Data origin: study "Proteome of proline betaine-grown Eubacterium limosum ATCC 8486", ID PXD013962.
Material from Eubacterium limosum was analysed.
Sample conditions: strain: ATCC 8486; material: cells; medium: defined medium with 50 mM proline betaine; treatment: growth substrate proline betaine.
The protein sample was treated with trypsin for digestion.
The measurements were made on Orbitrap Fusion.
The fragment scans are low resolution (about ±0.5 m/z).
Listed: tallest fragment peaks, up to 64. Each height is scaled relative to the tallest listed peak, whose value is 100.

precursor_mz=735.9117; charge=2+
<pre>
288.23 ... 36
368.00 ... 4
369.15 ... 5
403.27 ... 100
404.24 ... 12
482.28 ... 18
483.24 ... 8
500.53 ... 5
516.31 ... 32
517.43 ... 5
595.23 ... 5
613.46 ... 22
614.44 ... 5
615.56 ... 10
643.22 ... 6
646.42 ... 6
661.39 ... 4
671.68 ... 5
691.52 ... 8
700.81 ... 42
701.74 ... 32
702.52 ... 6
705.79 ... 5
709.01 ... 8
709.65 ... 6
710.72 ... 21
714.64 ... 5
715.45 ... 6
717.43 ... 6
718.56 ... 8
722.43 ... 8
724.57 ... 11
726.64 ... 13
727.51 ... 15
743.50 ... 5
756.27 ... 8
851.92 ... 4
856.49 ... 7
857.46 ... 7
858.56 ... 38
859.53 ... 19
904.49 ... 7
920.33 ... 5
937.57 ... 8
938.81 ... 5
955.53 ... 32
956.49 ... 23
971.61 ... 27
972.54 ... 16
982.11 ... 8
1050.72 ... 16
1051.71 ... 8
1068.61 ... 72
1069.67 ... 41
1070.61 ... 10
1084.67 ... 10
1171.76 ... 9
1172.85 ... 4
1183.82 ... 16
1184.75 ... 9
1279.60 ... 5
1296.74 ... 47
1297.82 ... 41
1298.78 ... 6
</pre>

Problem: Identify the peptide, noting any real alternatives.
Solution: DALSLLDQVIDIR - 99%

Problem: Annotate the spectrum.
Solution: [(288.23, "y2+"), (369.15, "b4-H2O+"), (403.27, "y3+"), (404.24, "y3+ 13C"), (482.28, "b5-H2O+"), (516.31, "y4+"), (517.43, "y4+ 13C"), (613.46, "b6+"), (614.44, "b6+ 13C"), (615.56, "y5+"), (743.50, "y6+"), (856.49, "b8+"), (858.56, "y7+"), (859.53, "y7+ 13C"), (937.57, "b9-H2O+"), (955.53, "b9+"), (956.49, "b9+ 13C"), (971.61, "y8+"), (972.54, "y8+ 13C"), (1050.72, "b10-H2O+"), (1068.61, "b10+"), (1069.67, "b10+ 13C"), (1084.67, "y9+"), (1171.76, "y10+"), (1172.85, "y10+ 13C"), (1296.74, "b12+"), (1297.82, "b12+ 13C")]

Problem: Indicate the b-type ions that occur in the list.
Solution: b6, b8, b9, b10 and b12.

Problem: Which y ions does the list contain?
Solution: y2, y3, y4, y5, y6, y7, y8, y9 and y10.